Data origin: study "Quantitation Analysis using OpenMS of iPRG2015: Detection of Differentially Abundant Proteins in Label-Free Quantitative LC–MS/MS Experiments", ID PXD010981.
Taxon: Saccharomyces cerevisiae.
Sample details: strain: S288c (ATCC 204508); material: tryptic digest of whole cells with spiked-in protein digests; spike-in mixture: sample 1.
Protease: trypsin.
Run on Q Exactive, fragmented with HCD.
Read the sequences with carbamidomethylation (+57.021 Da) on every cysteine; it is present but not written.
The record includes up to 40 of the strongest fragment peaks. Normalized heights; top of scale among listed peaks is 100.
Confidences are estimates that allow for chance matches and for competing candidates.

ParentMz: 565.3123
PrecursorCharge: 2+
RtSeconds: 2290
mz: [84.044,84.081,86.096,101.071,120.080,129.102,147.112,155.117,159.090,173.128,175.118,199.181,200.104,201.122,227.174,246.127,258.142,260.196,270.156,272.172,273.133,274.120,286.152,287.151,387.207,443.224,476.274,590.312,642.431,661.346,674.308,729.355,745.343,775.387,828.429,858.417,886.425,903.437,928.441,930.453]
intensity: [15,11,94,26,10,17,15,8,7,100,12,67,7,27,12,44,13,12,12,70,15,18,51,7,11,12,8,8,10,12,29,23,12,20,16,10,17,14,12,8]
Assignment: LIQNANSELK
Probability correct: 99%
Could also be: none in contention
Mods: none
Elemental formula: C48H84N14O17
Calculated monoisotopic mass: 1128.6139 Da
Precursor error: -3.4 ppm
Share of listed intensity explained: 41%
Bond coverage: 7 of 9
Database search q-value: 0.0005
Protein match: Urea amidolyase (DUR1,2, P32528)
Taxon: Saccharomyces cerevisiae
Precursor neutral mass: 1128.610 Da
Stretches of unproven order: S7-E8
Fragment ions: immonium E-H2O (84.044); immonium K-NH3 (84.081); immonium L/I (86.096); immonium Q (101.071); y1-H2O (129.102); y1 (147.112); a2 (199.181); b2 (227.174); y2 (260.196); y5-NH3²⁺ (287.151); y8-H2O²⁺ (443.224); y4 (476.274); y5 (590.312); y6 (661.346); y7 (775.387); y8-NH3 (886.425); y8 (903.437)